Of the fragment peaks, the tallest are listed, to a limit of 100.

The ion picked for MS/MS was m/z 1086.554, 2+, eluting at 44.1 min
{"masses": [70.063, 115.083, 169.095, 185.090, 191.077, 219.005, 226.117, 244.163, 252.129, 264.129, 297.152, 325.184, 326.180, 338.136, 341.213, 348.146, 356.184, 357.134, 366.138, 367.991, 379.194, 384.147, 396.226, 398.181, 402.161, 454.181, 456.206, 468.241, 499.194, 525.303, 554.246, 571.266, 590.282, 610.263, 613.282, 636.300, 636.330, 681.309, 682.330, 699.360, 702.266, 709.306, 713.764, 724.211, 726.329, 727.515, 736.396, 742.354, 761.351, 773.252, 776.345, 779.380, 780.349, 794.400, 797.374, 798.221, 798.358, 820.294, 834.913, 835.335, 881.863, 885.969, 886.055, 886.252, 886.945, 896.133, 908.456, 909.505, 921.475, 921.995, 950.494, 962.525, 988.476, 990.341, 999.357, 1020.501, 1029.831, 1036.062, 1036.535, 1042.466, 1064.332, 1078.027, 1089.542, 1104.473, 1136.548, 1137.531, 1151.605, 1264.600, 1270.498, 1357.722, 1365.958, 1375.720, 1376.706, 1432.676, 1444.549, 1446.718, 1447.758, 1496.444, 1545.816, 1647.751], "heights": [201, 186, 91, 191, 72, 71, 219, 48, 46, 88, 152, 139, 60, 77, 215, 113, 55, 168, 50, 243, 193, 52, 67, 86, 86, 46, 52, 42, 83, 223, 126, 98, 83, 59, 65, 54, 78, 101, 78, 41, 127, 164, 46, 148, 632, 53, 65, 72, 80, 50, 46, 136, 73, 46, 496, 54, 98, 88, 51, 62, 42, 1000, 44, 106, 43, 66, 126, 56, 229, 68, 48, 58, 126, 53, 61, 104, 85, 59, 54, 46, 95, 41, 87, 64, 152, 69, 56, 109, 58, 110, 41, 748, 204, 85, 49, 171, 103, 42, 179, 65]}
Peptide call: SGEGAPQVAPLEQPASQPSPPK
Reliability: 90%
PTMs: none
Calculated mass: 2171.0859 Da
Matched intensity: 52%
Bond coverage: 11 of 21
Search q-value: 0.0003
Measured neutral mass: 2171.093 Da
Residues whose order the peaks leave open: S1-G4, P6-Q7, P10-E12, P14-A15, S16-Q17, P18-S19, P21-K22
Assigned peaks: {"y2": 244.163, "y3": 341.213, "y5": 525.303, "y10": 1036.535, "y13": 1375.720, "y15": 1545.816, "y17^2": 885.969, "y18^2": 921.475, "b5": 402.161, "b8": 726.329, "b9": 797.374, "b12": 1136.548, "b13": 1264.600, "b15": 1432.676, "y6-NH3": 636.330, "y8-NH3": 794.400, "y13-H2O": 1357.722, "b5-H2O": 384.147, "b8-NH3": 709.306, "b9-H2O": 779.380, "b9-NH3": 780.349, "parent-NH3^2": 1078.027, "int(AP)": 169.095, "int(PS)": 185.090, "int(PQ)": 226.117, "int(APQ)": 297.152, "int(PQV)": 325.184, "int(PSPP)": 379.194, "int(PLEQ)": 468.241, "Imm-P": 70.063}

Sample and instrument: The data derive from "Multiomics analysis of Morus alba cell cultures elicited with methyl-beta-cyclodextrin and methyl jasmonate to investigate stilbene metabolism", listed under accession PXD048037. The sample derives from Morus alba. Morus alba cell suspension cultures were elicited with methyl-beta-cyclodextrin plus methyl jasmonate to study stilbene biosynthesis. Elicited and control cultures were sampled over a time course, and label-free proteomics was run at 24, 48 and 72 hours alongside RNA-seq used to reannotate the genome. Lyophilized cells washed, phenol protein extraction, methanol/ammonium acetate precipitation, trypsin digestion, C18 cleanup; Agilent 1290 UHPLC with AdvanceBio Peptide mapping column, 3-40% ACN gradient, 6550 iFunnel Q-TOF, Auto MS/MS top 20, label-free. Experimental condition: material: suspension culture cells; extract: total protein, phenol extraction, tryptic digest. Protease used: trypsin. Tandem mass spectra were obtained on 6550 iFunnel Q-TOF LC/MS by means of CID fragmentation.